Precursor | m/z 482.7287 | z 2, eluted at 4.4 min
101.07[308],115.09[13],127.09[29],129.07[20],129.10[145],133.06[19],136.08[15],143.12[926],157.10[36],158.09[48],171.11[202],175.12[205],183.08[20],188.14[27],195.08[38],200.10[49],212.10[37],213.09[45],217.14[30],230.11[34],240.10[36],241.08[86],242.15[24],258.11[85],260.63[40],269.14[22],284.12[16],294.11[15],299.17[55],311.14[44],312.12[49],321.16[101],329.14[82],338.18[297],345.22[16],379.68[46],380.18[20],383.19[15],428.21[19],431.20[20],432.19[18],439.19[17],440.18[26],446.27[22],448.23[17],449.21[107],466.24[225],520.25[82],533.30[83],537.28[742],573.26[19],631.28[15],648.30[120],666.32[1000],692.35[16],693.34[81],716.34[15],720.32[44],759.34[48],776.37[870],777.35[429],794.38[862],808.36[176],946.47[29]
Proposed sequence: GVDC(+57.02)STGLR
Match probability: 0.90
Mass error: -1.6 ppm
Bond coverage: 6 of 8
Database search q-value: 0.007
Neutral mass: 963.443 Da
Stretches of unproven order: G1-V2, G7-L8
Fragment ions:
101.07[308] none,115.09[13] none,127.09[29] none,129.07[20] none,129.10[145] a2,133.06[19] none,136.08[15] none,143.12[926] none,157.10[36] b2,158.09[48] y1-NH3,171.11[202] none,175.12[205] y1,183.08[20] none,188.14[27] none,195.08[38] none,200.10[49] none,212.10[37] none,213.09[45] none,217.14[30] none,230.11[34] none,240.10[36] none,241.08[86] none,242.15[24] none,258.11[85] none,260.63[40] none,269.14[22] none,284.12[16] none,294.11[15] none,299.17[55] none,311.14[44] none,312.12[49] none,321.16[101] none,329.14[82] none,338.18[297] none,345.22[16] y3,379.68[46] none,380.18[20] none,383.19[15] none,428.21[19] none,431.20[20] none,432.19[18] none,439.19[17] none,440.18[26] none,446.27[22] y4,448.23[17] none,449.21[107] none,466.24[225] none,520.25[82] none,533.30[83] y5,537.28[742] none,573.26[19] none,631.28[15] none,648.30[120] none,666.32[1000] none,692.35[16] none,693.34[81] y6,716.34[15] none,720.32[44] none,759.34[48] none,776.37[870] none,777.35[429] none,794.38[862] none,808.36[176] y7,946.47[29] none

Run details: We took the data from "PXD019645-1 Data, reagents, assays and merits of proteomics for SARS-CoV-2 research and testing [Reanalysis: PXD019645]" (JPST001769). Digestion of the proteins employed trypsin. MS used: Orbitrap Fusion Lumos.